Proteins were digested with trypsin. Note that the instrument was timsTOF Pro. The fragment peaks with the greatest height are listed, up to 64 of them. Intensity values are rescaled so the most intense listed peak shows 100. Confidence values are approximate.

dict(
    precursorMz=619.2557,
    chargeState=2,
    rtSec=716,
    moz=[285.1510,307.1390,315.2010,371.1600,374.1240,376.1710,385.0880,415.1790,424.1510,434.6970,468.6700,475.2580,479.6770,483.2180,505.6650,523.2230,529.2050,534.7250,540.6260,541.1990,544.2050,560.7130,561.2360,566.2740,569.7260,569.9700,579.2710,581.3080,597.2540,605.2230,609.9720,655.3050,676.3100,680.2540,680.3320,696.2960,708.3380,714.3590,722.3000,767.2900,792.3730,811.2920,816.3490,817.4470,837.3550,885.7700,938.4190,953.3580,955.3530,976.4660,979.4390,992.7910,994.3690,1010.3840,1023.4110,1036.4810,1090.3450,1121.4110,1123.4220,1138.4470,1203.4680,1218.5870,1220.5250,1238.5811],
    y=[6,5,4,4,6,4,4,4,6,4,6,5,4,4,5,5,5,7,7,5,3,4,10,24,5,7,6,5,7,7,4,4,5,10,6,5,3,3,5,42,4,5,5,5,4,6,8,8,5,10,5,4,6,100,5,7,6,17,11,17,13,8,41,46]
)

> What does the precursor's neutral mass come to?
1236.497 Da [(m/z − 1.00728) × 2].

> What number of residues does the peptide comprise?
Peptide length = 10 residues.

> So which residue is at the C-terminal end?
Lysine (K).

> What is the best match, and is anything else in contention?
VQGWSEDEC[Carbamidomethyl]K, 99%

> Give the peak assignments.
y8 at 1010.3840, y6 at 767.2900, y9 at 1138.4470, y9-NH3 at 1121.4110, y5 at 680.2540, y7 at 953.3580, b3 at 285.1510, y7-NH3++ at 468.6700, y9++ at 569.7260, y2 at 307.1390, y9-H2O++ at 560.7130

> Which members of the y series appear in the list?
y2, y5, y6, y7, y8 and y9.

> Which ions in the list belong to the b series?
b3.

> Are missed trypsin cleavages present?
It has none.

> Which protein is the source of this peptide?
S-adenosyl-L-methionine-dependent methyltransferase (PDIGIT_LOCUS3039, A0A9W4XRF3), residues 329 to 338.